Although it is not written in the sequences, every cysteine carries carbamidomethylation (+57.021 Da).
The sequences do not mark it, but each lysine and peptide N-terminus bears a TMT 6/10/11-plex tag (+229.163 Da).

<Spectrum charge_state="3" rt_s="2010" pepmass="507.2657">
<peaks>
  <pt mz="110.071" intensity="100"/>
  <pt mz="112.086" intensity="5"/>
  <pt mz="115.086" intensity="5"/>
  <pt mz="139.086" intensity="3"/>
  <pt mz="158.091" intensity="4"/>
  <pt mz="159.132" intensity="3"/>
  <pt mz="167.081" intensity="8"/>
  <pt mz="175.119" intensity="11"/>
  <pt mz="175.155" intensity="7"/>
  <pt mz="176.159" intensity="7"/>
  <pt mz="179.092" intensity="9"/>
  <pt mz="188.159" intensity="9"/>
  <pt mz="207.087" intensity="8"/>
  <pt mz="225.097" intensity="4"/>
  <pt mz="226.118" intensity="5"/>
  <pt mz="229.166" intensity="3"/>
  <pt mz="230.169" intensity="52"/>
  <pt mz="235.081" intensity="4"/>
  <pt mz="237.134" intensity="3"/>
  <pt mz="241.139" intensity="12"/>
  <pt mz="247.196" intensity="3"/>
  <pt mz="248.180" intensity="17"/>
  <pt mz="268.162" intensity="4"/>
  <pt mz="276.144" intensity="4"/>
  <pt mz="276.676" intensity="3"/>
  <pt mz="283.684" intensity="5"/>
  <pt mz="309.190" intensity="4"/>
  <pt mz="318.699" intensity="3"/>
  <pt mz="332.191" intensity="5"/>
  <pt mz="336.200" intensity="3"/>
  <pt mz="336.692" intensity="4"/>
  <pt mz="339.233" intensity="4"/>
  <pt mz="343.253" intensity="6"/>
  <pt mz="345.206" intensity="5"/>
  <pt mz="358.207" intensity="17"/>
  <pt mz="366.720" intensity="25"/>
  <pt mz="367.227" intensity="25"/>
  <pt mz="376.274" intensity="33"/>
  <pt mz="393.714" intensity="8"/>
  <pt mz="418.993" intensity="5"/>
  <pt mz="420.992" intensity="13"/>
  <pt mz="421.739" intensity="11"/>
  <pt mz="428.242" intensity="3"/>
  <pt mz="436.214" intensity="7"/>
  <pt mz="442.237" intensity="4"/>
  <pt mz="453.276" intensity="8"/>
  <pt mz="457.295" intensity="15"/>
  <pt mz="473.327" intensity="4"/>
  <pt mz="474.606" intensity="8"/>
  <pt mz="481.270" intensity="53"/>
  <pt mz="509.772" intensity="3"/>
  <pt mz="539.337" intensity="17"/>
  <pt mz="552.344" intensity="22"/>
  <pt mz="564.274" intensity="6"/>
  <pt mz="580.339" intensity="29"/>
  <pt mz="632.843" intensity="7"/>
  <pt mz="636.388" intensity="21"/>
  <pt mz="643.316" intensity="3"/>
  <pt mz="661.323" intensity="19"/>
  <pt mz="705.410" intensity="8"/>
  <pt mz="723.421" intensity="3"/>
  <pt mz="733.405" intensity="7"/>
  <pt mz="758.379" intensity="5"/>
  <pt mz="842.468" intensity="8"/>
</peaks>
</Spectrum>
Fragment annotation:
y1 +K	376.274
y2 +Y	539.337
y3 +P	636.388
y3²⁺	318.699
b1 +H	367.227
b2 +N	481.270
b2²⁺	241.139
b3 +V	580.339
y4-H3PO4	705.410
y5-H3PO4	842.468
y5-H3PO4²⁺	421.739
b5-H3PO4²⁺	393.714
b6-H3PO4²⁺	442.237
a1	339.233
a2	453.276
a3	552.344
prec-H3PO4³⁺	474.606
internal VH	237.134
imm. H	110.071
intact tag	230.169
Best hit: HNVHS[Phospho]PYK, probability 99%
Mods: phosphorylation on S5
Monoisotopic mass: 1518.7750 Da
Precursor mass error: +0.2 ppm
From protein: Chromosome alignment-maintaining phosphoprotein 1 (CHAMP1, Q96JM3)
Taxon: Homo sapiens
Order taken from the database: H4-S5

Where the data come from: The sample analysed here came from Homo sapiens. The proteins were cleaved with trypsin. These spectra were measured on Q Exactive.